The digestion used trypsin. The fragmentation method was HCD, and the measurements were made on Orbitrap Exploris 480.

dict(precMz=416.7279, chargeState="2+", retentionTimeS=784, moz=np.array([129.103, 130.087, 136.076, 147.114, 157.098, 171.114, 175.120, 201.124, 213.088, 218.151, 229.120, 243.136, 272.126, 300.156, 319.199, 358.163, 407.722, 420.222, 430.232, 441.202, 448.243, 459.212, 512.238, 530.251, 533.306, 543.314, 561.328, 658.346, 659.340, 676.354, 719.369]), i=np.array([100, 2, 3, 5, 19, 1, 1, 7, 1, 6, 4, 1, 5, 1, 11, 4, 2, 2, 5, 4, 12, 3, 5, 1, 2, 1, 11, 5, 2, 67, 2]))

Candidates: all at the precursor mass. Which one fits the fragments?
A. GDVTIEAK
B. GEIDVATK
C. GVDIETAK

C
In terms of matched b and y ions, the counts are 4 for A, 3 for B and 8 for C.

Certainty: 0.99
Matched peaks: 147.114 y1, 218.151 y2, 319.199 y3, 448.243 y4, 561.328 y5, 676.354 y6, 157.098 b2, 272.126 b3, 130.087 y1-NH3, 201.124 y2-NH3, 430.232 y4-H2O, 543.314 y5-H2O, 658.346 y6-H2O, 129.103 a2, 407.722 precursor-H2O++, 229.120 DI internal, 243.136 IE internal, 358.163 DIE internal, 459.212 DIET internal